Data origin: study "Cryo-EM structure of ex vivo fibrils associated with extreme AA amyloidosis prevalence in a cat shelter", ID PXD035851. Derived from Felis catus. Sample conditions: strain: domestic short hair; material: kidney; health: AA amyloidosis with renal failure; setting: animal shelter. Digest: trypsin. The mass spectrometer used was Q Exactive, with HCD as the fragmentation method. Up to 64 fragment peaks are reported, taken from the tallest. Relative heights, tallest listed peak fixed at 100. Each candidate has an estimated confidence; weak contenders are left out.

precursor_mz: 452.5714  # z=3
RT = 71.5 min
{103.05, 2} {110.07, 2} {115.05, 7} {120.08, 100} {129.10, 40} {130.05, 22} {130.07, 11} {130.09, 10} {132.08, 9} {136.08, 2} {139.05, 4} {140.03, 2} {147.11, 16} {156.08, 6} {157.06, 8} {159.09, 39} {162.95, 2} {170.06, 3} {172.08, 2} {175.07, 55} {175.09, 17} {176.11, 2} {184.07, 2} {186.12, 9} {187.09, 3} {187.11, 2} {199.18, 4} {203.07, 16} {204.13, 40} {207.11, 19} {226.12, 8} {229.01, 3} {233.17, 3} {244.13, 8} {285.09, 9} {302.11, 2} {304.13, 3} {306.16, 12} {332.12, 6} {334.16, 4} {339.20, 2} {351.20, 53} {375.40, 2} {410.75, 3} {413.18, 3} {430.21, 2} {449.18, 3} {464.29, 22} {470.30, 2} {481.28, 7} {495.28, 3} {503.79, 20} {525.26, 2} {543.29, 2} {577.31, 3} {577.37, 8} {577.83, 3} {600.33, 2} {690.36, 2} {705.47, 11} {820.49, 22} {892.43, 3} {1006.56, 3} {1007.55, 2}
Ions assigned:
F immonium	120.08
y1-H2O	129.10
y1-NH3	130.09
y1	147.11
W immonium	159.09
a2	175.07
y3++	176.11
y2-H2O	186.12
y2-NH3	187.11
b2	203.07
y2	204.13
DK internal	244.13
WD internal	302.11
FW-CO internal	306.16
b3-H2O	332.12
FW internal	334.16
y3	351.20
y7++	410.75
WDK internal	430.21
FWD internal	449.18
y4	464.29
DKLI internal	470.30
y8-NH3++	495.28
y8++	503.79
WDKL internal	543.29
y5	577.37
y6	705.47
y7	820.49
b7	892.43
y8	1006.56
Rank 1: DSFWDKLIFGK [almost certain]
Mods: none | Share of listed intensity explained: 74% | Bonds covered: 9 of 10 | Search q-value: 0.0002 | Protein match: Long-chain-fatty-acid--CoA ligase (ACSL5, A0ABI7W132) | Organism: Felis catus | Measured neutral mass: 1354.692 Da